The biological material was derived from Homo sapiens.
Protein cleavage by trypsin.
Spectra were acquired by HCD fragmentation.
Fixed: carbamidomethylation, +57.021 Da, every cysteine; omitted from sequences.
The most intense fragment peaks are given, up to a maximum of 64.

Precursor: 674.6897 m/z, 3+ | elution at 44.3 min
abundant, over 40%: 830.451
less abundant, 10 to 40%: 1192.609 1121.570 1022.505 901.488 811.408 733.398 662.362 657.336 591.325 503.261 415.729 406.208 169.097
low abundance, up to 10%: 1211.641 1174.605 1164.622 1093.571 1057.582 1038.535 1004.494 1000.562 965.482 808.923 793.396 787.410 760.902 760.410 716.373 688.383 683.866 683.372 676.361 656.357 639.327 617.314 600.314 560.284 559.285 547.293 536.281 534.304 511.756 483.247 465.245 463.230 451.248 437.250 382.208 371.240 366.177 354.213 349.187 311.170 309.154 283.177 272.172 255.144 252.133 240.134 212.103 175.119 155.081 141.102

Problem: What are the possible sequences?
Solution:
1) PGPPGPPGPGPGGVAPAAGYVPR (0.99)

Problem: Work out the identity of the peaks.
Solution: 141.10 int. AP-CO | 155.08 b2 | 169.10 int. AP | 175.12 y1 | 212.10 int. GPG | 240.13 int. APA | 252.13 b3 | 255.14 y2-NH3 | 272.17 y2 | 309.15 int. GPPG | 311.17 int. PGGV | 349.19 b4 | 354.21 y3-NH3 | 366.18 int. PGPGG | 371.24 y3 | 382.21 int. PGGVA | 406.21 b5 | 415.73 y8++ | 451.25 y9++ | 463.23 int. PGPGPG | 465.25 int. PGPGGV | 503.26 b6 | 534.30 y4 | 559.29 int. PAAGYV | 591.33 y5 | 600.31 b7 | 639.33 b8-H2O | 657.34 b8 | 662.36 y6 | 683.37 y15++ | 716.37 y7-NH3 | 733.40 y7 | 760.41 y17++ | 793.40 b10-H2O | 808.92 y18++ | 811.41 b10 | 830.45 y8 | 901.49 y9 | 965.48 b12 | 1000.56 y10 | 1004.49 b13-H2O | 1022.51 b13 | 1057.58 y11 | 1093.57 a14 | 1121.57 b14 | 1164.62 a15 | 1174.61 b15-H2O | 1192.61 b15

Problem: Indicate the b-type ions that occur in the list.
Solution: b2, b3, b4, b5, b6, b7, b8, b10, b12, b13, b14 and b15.

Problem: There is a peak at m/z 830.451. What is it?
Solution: At m/z 830.451 the ion is y8, which denotes the last 8 residues (PAAGYVPR), charge 1+.

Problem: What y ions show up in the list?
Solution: y1, y2, y3, y4, y5, y6, y7, y8, y9, y10, y11, y15, y17 and y18.